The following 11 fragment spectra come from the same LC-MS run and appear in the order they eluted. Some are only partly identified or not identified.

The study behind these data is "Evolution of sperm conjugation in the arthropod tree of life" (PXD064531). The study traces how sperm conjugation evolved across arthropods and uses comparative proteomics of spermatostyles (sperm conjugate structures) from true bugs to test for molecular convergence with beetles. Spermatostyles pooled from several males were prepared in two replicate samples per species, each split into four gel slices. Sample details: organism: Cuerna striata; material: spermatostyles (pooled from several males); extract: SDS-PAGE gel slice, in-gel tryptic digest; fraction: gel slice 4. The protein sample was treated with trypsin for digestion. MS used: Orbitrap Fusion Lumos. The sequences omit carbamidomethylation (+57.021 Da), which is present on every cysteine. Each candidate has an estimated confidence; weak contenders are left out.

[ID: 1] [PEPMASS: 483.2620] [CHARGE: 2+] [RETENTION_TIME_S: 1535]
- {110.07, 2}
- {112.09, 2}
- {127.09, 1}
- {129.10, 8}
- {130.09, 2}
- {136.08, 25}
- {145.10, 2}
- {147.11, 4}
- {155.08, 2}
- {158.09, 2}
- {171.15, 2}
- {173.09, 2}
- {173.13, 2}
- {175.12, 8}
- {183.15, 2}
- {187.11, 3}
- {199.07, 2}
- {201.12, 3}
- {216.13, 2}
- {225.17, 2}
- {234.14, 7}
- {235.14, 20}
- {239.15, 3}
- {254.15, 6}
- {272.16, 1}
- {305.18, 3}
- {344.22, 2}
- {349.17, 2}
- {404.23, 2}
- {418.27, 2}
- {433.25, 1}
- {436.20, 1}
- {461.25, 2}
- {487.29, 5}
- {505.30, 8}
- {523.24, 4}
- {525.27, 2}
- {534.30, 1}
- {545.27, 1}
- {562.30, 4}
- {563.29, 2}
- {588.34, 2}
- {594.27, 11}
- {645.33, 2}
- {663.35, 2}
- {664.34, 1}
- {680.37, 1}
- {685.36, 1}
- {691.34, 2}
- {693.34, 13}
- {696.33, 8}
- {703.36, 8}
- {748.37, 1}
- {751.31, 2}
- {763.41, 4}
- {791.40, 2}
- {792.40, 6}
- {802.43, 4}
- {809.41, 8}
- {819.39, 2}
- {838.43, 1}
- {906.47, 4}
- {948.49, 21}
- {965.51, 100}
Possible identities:
1) RIYETQR (confident)
Labelled peaks: immonium R-NH3 at 112.09, immonium Y at 136.08, y1-NH3 at 158.09, y1 at 175.12, y3 at 404.23, b3 at 433.25, a4 at 534.30, b4-NH3 at 545.27, b4 at 562.30, b5-H2O at 645.33, b5 at 663.35, y5 at 696.33, a6 at 763.41, b6 at 791.40, y6 at 809.41, p at 965.51

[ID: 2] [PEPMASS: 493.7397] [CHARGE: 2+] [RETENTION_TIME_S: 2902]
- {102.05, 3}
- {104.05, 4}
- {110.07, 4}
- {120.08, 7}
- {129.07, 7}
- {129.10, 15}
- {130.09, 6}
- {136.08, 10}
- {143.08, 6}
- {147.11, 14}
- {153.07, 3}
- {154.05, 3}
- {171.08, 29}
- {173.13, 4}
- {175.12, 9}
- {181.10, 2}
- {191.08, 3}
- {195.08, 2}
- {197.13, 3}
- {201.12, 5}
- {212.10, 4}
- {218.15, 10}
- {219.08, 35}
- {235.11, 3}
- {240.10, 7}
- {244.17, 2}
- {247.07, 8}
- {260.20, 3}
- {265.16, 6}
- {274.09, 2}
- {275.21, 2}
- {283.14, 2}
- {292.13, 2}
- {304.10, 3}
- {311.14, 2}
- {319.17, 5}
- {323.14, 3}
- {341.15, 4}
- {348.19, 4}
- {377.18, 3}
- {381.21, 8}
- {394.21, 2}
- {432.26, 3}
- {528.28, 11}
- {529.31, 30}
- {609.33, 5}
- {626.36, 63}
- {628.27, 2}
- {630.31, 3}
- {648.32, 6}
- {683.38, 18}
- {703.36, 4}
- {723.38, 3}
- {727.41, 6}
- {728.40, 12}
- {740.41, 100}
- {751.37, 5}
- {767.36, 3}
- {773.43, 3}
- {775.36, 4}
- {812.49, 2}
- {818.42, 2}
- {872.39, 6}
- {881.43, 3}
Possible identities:
1) DMGGPPIGSR (confident)
Labelled peaks: immonium M at 104.05, y1 at 175.12, int(GGP) at 212.10, a2 at 219.08, b2 at 247.07, y5 2+ at 265.16, b3 at 304.10, y3 at 319.17, y4 at 432.26, y5 at 529.31, y6-NH3 at 609.33, y6 at 626.36, y7 at 683.38, y8-NH3 at 723.38, y8 at 740.41

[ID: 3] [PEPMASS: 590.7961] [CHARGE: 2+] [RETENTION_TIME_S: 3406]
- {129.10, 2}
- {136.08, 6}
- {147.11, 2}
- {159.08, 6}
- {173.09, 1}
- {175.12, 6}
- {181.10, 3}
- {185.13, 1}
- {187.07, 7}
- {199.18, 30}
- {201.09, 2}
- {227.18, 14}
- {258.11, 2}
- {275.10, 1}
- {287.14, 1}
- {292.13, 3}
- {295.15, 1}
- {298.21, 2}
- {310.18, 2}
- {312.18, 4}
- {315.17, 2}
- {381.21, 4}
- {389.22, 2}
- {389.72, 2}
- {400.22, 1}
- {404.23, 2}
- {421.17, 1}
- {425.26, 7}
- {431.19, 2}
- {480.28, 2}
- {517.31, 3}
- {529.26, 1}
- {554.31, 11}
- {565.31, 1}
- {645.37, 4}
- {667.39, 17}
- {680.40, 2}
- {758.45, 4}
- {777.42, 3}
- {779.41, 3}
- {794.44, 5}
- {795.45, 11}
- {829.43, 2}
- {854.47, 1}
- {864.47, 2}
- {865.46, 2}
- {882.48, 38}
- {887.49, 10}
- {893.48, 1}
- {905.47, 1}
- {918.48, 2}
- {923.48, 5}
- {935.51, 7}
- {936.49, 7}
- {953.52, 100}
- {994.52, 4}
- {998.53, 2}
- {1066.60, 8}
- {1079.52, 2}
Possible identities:
1) DAAENSLVAYK (fairly confident)
Labelled peaks: y1-H2O at 129.10, immonium Y at 136.08, y1 at 147.11, a2 at 159.08, b2 at 187.07, b3 at 258.11, y2 at 310.18, y3 at 381.21, y4 at 480.28, y6 at 680.40, y7-NH3 at 777.42, y7 at 794.44, y8-H2O at 905.47, y8 at 923.48, y9 at 994.52
Likely also present: LIASQLELHR (2+, m/z 590.35): y1 at 175.12, b2 at 227.18, b3 at 298.21, y2 at 312.18, y3 at 425.26, y4 at 554.31, y5 at 667.39, y6 at 795.45, y7 at 882.48, y8 at 953.52, y9 at 1066.60

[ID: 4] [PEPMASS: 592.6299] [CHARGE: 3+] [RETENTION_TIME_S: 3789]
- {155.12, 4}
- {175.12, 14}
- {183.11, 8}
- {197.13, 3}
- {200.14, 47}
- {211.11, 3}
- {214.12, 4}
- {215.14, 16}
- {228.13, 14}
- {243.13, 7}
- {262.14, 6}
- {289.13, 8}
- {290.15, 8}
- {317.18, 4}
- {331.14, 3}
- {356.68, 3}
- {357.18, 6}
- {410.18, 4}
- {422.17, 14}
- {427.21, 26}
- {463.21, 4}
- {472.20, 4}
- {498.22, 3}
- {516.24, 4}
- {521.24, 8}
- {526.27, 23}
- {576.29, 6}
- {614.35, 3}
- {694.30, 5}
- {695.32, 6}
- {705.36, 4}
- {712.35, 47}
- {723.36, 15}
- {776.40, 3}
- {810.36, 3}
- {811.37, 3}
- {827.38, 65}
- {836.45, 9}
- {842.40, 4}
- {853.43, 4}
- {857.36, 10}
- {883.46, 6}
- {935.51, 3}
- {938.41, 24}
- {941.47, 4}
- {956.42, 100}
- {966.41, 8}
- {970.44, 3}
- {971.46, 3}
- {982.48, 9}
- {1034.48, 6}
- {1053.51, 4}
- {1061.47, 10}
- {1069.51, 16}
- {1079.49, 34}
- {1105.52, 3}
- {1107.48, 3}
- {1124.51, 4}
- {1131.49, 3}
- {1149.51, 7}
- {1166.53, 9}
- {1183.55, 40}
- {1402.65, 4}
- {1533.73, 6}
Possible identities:
1) ELLEEKEEALAVCKD (fairly confident)
Labelled peaks: a2 at 215.14, b2 at 243.13, y2 at 262.14, y3 at 422.17, y4 at 521.24, y6 at 705.36, y7 at 776.40, b7-H2O at 853.43, b8-H2O at 982.48, y9 at 1034.48, b9-H2O at 1053.51, y12-H2O at 1402.65, y13 at 1533.73
Likely also present: NLEDWVHDR (2+, m/z 592.28): y1 at 175.12, b2 at 228.13, y2 at 290.15, b3 at 357.18, y3 at 427.21, b4 at 472.20, y4 at 526.27, y5 at 712.35, y6 at 827.38, y7 at 956.42, y8 at 1069.51

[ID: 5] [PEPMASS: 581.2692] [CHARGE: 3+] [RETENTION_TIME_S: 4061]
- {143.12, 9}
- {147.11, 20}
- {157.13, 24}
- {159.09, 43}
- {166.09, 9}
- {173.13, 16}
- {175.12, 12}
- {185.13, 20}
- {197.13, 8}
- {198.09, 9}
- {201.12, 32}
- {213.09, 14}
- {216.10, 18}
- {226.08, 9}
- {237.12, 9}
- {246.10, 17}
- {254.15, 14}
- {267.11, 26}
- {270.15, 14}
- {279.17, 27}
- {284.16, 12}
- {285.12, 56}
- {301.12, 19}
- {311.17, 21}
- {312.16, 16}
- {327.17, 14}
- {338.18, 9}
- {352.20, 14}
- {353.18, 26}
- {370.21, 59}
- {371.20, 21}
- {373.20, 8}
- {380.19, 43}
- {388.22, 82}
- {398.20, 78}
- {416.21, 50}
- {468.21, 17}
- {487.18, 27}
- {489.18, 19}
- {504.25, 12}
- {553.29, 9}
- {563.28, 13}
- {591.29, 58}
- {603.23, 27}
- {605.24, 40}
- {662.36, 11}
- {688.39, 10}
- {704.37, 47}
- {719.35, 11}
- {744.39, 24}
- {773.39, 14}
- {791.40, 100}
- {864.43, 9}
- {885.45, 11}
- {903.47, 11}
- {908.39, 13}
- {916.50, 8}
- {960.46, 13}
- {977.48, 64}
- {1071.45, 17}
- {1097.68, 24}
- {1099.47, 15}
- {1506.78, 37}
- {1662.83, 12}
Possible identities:
1) VPDIVM(+15.99)YGDCDWKK (fairly confident)
Labelled peaks: y1 at 147.11, immonium W at 159.09, b2 at 197.13, a3 at 284.16, b3 at 312.16, y7 at 908.39, y8 at 1071.45
Likely also present: ALWSLSQSNR (2+, m/z 581.30): y1 at 175.12, b2 at 185.13, y4 at 504.25, y5 at 591.29, y6 at 704.37, y7 at 791.40, y8 at 977.48

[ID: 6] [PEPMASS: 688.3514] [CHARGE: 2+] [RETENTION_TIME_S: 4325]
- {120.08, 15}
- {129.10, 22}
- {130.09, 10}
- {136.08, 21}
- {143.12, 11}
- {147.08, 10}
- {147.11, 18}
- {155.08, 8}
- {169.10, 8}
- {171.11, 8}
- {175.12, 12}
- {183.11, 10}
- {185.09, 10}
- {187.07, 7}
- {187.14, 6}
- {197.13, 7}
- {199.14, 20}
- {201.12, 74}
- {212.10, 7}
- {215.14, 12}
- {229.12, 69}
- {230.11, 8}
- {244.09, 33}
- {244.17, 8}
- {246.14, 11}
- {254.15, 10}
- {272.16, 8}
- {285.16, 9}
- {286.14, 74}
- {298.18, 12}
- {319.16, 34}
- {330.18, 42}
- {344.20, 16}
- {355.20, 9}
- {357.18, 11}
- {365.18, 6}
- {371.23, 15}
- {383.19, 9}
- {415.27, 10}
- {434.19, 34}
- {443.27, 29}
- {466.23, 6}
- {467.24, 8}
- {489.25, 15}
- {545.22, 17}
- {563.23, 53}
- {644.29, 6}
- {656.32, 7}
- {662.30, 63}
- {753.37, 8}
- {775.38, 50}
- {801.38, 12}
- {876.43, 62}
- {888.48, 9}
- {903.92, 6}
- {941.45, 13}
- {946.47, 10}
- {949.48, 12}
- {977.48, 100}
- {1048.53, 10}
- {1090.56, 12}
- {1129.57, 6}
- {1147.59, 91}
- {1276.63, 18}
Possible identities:
1) VEGLTTLVEDGDK (confident)
Labelled peaks: y1-H2O at 129.10, y1-NH3 at 130.09, int(GL-CO) at 143.12, y1 at 147.11, int(GL) at 171.11, int(EG) at 187.07, int(LT-CO) at 187.14, int(LT-H2O) at 197.13, a2 at 201.12, int(LT) at 215.14, b2 at 229.12, int(GLT-H2O) at 254.15, int(GLT) at 272.16, b3 at 286.14, y3 at 319.16, y4 at 434.19, y5-H2O at 545.22, y5 at 563.23, y6-H2O at 644.29, y6 at 662.30, y7 at 775.38, y8 at 876.43, y9 at 977.48, y10 at 1090.56, y11-H2O at 1129.57, y11 at 1147.59, y12 at 1276.63

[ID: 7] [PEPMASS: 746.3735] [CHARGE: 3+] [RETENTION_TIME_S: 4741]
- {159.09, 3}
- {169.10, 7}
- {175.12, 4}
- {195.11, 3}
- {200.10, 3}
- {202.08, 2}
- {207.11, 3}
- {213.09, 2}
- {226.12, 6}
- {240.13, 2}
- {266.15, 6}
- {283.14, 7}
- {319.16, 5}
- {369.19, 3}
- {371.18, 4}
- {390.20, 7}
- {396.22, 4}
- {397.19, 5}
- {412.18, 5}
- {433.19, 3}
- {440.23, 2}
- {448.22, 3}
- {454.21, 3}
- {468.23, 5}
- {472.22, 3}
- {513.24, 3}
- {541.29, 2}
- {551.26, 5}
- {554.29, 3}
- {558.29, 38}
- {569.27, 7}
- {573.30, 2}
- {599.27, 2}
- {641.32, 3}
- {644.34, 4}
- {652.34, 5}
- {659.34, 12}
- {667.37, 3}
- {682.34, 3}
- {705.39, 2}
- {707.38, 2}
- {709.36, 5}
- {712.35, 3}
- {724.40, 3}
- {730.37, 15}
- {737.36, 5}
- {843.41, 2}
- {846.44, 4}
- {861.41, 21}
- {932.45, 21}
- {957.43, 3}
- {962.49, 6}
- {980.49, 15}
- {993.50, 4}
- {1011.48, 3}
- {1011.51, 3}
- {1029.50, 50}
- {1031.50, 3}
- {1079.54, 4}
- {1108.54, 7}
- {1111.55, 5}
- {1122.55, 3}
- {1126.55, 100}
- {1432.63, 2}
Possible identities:
1) ASLGPQLGAQGMPPAMATPAAGDK (leaning)
2) ASIGPQLGAQGMPPAMATPAAGDK (doubtful)
Leucine and isoleucine cannot be told apart here.
Labelled peaks, taking the likeliest candidate: int(PA) at 169.10, int(PP) at 195.11, int(AQ) at 200.10, int(PQ) at 226.12, int(PAA) at 240.13, int(PPA) at 266.15, int(GPQ) at 283.14, y3 at 319.16, int(PAMA) at 371.18, y4 at 390.20, int(LGPQ) at 396.22, int(MPPA) at 397.19, int(PAAGD) at 412.18, int(PPAMA) at 468.23, int(PAMAT) at 472.22, b6 at 554.29, y6 at 558.29, int(PPAMAT) at 569.27, y7-H2O at 641.32, y7 at 659.34, b7 at 667.37, b8-NH3 at 707.38, b8 at 724.40, y8 at 730.37, y9 at 861.41, y10 at 932.45, b11-H2O at 962.49, y11-H2O at 1011.48, y11 at 1029.50, y22-NH3 2+ at 1031.50, y12-H2O at 1108.54, b12 at 1111.55, y12 at 1126.55

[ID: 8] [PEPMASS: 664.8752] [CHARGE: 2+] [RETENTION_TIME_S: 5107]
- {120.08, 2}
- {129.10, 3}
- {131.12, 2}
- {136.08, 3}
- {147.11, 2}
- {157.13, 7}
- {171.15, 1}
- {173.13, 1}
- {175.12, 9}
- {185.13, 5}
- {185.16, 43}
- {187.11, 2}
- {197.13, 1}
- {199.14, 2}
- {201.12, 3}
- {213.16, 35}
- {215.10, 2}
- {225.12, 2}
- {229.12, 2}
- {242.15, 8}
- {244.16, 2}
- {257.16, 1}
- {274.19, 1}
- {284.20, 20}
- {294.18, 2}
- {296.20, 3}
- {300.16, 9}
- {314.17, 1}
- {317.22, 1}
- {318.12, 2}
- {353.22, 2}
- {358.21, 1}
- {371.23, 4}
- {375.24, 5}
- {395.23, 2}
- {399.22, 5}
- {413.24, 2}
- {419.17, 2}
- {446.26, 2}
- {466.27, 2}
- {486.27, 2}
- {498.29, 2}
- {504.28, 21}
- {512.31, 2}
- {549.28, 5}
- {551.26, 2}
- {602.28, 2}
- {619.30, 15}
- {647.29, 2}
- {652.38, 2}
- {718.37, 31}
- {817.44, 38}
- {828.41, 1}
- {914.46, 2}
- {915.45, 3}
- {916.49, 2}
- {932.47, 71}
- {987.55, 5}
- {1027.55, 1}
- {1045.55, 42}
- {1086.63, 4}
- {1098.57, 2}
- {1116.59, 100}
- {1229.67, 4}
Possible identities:
1) VIALDVVDETVR (confident)
Labelled peaks: int(IA-CO) at 157.13, int(VV-CO) at 171.15, int(TV-CO) at 173.13, y1 at 175.12, int(IA) at 185.13, a2 at 185.16, int(DV-CO) at 187.11, int(VV) at 199.14, int(TV) at 201.12, b2 at 213.16, int(DV) at 215.10, int(LD) at 229.12, y2-NH3 at 257.16, y2 at 274.19, b3 at 284.20, int(ALD) at 300.16, int(DVV) at 314.17, y3-NH3 at 358.21, y3 at 375.24, int(ALDV) at 399.22, int(IALD) at 413.24, y4-H2O at 486.27, y4 at 504.28, b5 at 512.31, y5-NH3 at 602.28, y5 at 619.30, y6 at 718.37, y7 at 817.44, y8-H2O at 914.46, y8-NH3 at 915.45, y8 at 932.47, y9-H2O at 1027.55, y9 at 1045.55, y10-H2O at 1098.57, y10 at 1116.59, y11 at 1229.67

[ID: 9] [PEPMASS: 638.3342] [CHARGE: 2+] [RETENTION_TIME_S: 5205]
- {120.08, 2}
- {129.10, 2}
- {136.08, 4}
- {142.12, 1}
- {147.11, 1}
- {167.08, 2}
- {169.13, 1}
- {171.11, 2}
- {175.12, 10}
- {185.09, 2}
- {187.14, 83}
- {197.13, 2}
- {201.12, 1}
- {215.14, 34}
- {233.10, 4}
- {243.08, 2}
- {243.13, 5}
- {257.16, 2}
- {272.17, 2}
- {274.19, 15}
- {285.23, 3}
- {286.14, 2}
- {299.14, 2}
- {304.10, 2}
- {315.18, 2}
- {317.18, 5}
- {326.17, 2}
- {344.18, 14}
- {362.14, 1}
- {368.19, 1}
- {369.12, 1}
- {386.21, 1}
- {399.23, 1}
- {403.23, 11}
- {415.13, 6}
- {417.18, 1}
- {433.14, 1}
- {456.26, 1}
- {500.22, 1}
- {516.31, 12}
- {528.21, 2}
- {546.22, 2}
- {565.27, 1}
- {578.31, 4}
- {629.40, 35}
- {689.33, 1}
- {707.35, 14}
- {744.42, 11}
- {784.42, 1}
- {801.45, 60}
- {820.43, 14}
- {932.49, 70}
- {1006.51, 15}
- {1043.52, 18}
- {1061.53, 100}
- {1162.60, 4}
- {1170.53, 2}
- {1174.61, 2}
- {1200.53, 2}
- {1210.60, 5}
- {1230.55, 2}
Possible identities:
1) TLEMGDLIEVR (confident)
Labelled peaks: y1 at 175.12, a2 at 187.14, b2-H2O at 197.13, b2 at 215.14, int(LE) at 243.13, y2-NH3 at 257.16, y2 at 274.19, int(MGD) at 304.10, b3-H2O at 326.17, b3 at 344.18, y3-NH3 at 386.21, int(GDLI) at 399.23, y3 at 403.23, int(MGDL) at 417.18, int(EMGD) at 433.14, y4 at 516.31, y5 at 629.40, y6 at 744.42, y7-NH3 at 784.42, y7 at 801.45, y8 at 932.49, y9-H2O at 1043.52, y9 at 1061.53, y10 at 1174.61

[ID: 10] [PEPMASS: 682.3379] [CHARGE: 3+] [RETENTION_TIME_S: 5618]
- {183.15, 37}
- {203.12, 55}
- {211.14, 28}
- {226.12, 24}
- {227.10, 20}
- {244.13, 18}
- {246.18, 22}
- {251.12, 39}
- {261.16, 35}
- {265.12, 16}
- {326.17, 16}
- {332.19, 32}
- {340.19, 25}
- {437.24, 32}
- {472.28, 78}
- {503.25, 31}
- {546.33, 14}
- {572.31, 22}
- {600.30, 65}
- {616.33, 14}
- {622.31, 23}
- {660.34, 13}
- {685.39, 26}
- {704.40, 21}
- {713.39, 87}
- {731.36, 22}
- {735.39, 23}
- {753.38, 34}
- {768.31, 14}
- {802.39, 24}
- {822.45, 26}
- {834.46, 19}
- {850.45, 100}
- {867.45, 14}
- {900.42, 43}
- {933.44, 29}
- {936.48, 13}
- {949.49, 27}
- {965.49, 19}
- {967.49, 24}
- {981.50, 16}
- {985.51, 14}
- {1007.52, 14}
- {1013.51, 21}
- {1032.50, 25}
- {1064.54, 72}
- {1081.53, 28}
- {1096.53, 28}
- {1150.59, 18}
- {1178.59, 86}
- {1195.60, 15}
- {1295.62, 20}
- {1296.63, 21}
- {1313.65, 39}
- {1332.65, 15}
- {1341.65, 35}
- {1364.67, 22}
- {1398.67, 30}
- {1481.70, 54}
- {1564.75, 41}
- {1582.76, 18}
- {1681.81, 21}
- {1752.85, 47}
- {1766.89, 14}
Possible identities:
1) FMSLFHHIVMAGSDPEVK (fairly confident)
Labelled peaks: y2 at 246.18, a2 at 251.12, y4 at 472.28, b10 2+ at 622.31, y7 at 731.36, y8 at 802.39, b7 at 900.42, y9 at 933.44, a8 at 985.51, b8 at 1013.51, y10 at 1032.50, y16 at 1766.89

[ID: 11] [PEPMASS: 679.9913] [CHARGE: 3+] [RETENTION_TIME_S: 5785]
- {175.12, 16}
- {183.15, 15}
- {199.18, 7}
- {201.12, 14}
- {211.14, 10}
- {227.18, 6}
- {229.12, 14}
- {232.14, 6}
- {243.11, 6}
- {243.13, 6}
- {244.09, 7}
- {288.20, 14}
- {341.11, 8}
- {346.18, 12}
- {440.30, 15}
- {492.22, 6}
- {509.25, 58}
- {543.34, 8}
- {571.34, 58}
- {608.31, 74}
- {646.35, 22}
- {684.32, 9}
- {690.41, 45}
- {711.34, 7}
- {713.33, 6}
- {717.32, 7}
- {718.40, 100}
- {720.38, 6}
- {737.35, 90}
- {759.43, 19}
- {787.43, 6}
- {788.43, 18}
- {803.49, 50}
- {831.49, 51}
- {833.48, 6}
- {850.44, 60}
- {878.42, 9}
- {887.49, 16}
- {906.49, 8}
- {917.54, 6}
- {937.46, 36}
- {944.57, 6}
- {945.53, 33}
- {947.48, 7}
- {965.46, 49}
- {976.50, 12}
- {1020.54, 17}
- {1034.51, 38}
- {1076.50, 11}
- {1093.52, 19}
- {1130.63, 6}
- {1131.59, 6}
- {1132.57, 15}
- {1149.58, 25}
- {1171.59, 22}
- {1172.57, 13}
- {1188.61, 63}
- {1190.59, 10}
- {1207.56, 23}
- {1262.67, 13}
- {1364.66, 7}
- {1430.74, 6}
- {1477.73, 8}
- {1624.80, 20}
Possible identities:
1) QLDTWSLCPPGVFSDSTK (tentative)
Labelled peaks: y10-NH3 2+ at 509.25, y6 at 684.32, b6-H2O at 713.33, y9 at 937.46, y10 at 1034.51
Likely also present: RLGIMFINQDLEVYNGR (3+, m/z 680.02): y1 at 175.12, y2 at 232.14, y3 at 346.18, b4 at 440.30, b5 at 571.34, y5 at 608.31, b6 at 718.40, y6 at 737.35, b7 at 831.49, y7 at 850.44, b8 at 945.53, y9 at 1093.52, y10 at 1207.56, b12 at 1430.74